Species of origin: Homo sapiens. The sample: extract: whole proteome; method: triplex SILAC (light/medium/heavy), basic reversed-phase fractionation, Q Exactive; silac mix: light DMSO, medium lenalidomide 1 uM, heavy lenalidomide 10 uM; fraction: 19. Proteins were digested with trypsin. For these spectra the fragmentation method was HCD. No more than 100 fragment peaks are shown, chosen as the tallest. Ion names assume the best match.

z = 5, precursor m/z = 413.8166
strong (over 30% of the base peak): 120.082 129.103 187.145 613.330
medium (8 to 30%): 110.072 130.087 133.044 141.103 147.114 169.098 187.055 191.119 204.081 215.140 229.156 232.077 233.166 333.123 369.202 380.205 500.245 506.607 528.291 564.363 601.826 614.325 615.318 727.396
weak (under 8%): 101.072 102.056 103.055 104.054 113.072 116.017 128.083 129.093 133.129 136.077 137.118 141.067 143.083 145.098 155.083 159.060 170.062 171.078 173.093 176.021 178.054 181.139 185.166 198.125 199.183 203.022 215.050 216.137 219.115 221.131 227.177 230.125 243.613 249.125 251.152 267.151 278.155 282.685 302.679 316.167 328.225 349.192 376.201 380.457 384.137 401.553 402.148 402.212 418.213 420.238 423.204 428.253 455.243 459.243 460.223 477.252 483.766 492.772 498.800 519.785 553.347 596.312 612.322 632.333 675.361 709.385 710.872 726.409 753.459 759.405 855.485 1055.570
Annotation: 147.114: y1; 278.155: y2; 349.192: y3; 477.252: y4; 727.396: y6; 855.485: y7; 428.253: y7 2+; 492.772: y8 2+; 1055.570: y9; 528.291: y9 2+; 601.826: y10 2+; 401.553: y10 3+; 675.361: y11 2+; 710.872: y12 2+; 759.405: y13 2+; 506.607: y13 3+; 232.077: b2; 333.123: b3; 129.103: y1-H2O; 130.087: y1-NH3; 459.243: y4-H2O; 460.223: y4-NH3; 483.766: y8-H2O 2+; 402.148: b4-H2O; 423.204: b8-H2O 2+; 133.044: a1; 204.081: a2; 316.167: internal PAF; 101.072: imm(Q); 102.056: imm(E); 104.054: imm(M); 110.072: imm(H); 120.082: imm(F)
Peptide matches: {"C[Carbamidomethyl]ATSKPAFFAEKLHQAMK": "firm, 99%"}
Mods: carbamidomethylation on C1; Formula: C92H145N25O25S2; Mass error: +8.8 ppm; Intensity explained: 47%; Protein match: Annexin A1 (ANXA1, P04083)